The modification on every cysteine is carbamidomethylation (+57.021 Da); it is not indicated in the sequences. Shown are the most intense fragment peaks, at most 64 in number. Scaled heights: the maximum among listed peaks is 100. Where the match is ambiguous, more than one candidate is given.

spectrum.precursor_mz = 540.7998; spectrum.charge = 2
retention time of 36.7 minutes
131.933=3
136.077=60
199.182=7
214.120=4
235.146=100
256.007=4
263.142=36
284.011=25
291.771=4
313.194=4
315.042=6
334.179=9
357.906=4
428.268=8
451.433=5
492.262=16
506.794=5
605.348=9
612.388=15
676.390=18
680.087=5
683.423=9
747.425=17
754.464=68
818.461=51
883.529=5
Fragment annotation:
immonium Y	136.08
int AAA	214.12
a2	235.15
b2	263.14
b3	334.18
y4-CH4SO	428.27
y4	492.26
y5	605.35
y6-CH4SO	612.39
y6	676.39
y7-CH4SO	683.42
y7	747.43
y8-CH4SO	754.46
y8	818.46
Putative peptide: YVAAALAVM(+15.99)R
Assignment confidence: 99%
Other possibilities: n/a
Mods: oxidation on M9
Calculated mass: 1079.5798 Da
Intensity explained: 85%
Backbone bonds with an ion: 5 of 9
Protein's organism: Homo sapiens

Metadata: The sample was sourced from Homo sapiens. Proteins were proteolysed with trypsin. Acquired with HCD fragmentation.